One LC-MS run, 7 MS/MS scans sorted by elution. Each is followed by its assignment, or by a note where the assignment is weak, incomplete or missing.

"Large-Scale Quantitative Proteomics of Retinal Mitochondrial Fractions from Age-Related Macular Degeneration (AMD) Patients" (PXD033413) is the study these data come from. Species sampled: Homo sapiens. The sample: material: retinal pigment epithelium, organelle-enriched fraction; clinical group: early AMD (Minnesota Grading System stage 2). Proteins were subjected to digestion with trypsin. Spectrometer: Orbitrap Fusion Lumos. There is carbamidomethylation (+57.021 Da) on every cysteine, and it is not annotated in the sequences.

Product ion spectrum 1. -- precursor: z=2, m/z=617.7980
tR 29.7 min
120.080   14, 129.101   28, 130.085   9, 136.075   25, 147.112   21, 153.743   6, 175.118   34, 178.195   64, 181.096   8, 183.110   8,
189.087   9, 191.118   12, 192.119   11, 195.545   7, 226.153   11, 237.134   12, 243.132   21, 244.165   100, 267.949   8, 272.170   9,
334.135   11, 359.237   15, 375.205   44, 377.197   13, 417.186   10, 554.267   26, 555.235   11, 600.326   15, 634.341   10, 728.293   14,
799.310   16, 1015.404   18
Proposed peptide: no peptide assigned

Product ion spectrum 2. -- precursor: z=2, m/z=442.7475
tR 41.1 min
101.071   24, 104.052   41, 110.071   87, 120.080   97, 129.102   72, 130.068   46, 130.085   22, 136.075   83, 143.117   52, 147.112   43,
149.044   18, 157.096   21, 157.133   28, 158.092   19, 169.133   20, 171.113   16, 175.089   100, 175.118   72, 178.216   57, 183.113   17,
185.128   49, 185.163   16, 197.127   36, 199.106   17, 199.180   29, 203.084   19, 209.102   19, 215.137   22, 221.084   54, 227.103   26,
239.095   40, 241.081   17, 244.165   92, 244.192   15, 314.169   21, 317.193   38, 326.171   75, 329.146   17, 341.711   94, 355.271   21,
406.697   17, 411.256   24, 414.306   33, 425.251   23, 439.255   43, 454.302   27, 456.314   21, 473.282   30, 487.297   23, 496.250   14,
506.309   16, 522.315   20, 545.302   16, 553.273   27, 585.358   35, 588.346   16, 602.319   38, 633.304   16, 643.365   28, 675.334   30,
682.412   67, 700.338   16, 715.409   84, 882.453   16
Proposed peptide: no reliable match

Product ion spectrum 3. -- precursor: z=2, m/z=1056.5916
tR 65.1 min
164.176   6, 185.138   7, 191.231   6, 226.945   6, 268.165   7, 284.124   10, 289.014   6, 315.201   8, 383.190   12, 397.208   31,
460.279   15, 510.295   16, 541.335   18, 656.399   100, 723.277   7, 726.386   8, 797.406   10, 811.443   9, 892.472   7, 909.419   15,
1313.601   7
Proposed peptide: none found

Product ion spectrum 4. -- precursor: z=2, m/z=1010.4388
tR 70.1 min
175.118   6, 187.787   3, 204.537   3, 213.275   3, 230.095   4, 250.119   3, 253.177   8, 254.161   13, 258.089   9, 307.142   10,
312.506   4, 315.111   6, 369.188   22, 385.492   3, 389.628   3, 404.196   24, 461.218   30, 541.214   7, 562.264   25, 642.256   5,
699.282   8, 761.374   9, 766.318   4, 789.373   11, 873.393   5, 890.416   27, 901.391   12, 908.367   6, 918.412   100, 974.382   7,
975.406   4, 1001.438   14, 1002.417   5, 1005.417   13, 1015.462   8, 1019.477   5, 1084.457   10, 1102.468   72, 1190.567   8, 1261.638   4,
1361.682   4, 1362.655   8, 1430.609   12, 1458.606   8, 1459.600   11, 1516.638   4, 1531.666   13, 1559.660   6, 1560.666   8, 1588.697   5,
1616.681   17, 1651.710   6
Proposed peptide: no confident match

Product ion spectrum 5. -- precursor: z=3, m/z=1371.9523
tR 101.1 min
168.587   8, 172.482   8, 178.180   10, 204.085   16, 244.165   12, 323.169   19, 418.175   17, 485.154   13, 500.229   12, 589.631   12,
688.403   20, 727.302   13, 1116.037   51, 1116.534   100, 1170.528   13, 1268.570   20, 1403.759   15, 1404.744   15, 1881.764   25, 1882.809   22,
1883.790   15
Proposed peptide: unknown

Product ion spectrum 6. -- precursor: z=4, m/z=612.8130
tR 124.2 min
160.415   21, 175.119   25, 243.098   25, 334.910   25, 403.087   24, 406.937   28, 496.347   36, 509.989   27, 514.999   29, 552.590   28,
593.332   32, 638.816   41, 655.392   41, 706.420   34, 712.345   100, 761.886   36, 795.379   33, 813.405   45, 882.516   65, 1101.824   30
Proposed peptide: QVLDLEDLVFTQGSHFMANKR
Assignment confidence: 0.90
Formula: C108H170N30O33S | Calculated mass: 2447.2267 Da | Matched intensity: 39% | Protein's organism: Homo sapiens
Peaks accounted for:
  175.119 y1
  638.816 y11^2+
  712.345 y12^2+
  761.886 y13^2+
  795.379 b7-H2O
  813.405 b7

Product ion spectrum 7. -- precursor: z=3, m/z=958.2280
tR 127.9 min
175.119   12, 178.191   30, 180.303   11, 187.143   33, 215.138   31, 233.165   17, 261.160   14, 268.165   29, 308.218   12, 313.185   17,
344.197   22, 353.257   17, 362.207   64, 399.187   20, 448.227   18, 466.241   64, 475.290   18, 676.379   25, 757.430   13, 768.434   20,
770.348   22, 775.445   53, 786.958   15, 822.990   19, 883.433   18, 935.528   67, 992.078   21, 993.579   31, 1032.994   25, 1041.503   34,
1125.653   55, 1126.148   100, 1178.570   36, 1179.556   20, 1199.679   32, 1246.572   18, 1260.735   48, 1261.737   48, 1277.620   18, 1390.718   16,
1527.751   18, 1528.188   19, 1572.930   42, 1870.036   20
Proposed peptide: unassigned